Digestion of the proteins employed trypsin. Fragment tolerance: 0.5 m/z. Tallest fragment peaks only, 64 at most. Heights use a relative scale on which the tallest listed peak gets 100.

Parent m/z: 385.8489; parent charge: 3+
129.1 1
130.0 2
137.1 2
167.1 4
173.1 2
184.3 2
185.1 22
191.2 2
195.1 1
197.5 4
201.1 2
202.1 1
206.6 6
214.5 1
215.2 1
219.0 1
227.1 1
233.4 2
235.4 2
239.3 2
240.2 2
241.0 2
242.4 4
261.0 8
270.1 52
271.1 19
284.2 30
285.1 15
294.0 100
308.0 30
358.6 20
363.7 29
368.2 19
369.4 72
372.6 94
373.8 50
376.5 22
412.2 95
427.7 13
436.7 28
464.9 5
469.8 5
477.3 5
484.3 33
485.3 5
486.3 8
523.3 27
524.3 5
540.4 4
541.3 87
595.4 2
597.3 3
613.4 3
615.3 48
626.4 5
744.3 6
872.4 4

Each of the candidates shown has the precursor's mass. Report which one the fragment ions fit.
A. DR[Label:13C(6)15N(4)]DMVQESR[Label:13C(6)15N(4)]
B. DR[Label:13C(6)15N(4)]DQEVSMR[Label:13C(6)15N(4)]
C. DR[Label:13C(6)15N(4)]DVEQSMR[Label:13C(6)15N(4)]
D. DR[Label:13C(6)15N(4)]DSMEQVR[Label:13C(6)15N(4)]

D fits best.

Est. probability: 99%
Matched peaks: 185.1 [y(1)], 284.2 [y(2)], 412.2 [y(3)], 206.6 [y(3)++], 541.3 [y(4)], 484.3 [b(4)], 615.3 [b(5)], 308.0 [b(5)++], 744.3 [b(6)], 372.6 [b(6)++], 872.4 [b(7)], 436.7 [b(7)++], 486.3 [b(8)++], 167.1 [y(1)-H2O], 523.3 [y(4)-H2O], 597.3 [b(5)-H2O], 363.7 [b(6)-H2O++], 427.7 [b(7)-H2O++], 477.3 [b(8)-H2O++], 485.3 [b(4) 13C], 524.3 [y(4)-H2O 13C]